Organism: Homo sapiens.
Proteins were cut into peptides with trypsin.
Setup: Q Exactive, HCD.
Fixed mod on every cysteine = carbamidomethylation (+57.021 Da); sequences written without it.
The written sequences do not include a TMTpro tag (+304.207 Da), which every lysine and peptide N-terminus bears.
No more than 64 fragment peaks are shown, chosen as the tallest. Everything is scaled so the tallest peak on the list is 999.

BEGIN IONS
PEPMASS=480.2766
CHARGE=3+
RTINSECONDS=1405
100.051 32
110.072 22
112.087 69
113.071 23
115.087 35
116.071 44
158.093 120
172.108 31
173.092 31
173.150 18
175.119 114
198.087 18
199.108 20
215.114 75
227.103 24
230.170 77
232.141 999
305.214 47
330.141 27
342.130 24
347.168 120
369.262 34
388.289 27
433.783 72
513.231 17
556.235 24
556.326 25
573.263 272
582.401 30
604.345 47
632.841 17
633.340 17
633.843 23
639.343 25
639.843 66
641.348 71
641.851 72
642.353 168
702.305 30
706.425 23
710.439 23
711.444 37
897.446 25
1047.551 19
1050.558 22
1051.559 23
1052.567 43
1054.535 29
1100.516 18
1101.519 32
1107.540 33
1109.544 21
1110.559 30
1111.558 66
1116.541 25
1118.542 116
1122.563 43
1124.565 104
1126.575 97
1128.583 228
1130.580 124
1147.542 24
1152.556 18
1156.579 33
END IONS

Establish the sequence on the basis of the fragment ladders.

The 3+ precursor ion, m/z 480.2766, has neutral mass 1437.808 Da.

Start at 19.018 (water plus a proton) and follow the y series from the C-terminus:
y1 175.119: +156.101 = R
y2 232.141: +57.022 = G
y3 347.168: +115.027 = D
y5 573.263: +226.095 = maybe E + P; order not shown
y6 702.305: +129.042 = E
From the final y ion to the whole peptide (MH+): 736.51 = K(+304.21) with the terminal +304.21

Sequence with mass gaps: KE<226.095>DGR.

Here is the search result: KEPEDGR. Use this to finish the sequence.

- PE: calculated 226.095, observed 226.095
The whole peptide comes to 1437.807 Da, against 1437.808 measured.

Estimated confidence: 98%
Annotated peaks: 175.119 (y1) | 232.141 (y2) | 347.168 (y3) | 573.263 (y5) | 702.305 (y6) | 369.262 (b1^2) | 433.783 (b2^2) | 604.345 (b5^2) | 158.093 (y1-17) | 215.114 (y2-17) | 330.141 (y3-17) | 556.235 (y5-17) | 199.108 (int EP-28) | 227.103 (int EP) | 342.130 (int PED) | 112.087 (imm R-17) | 305.214 (intact tag)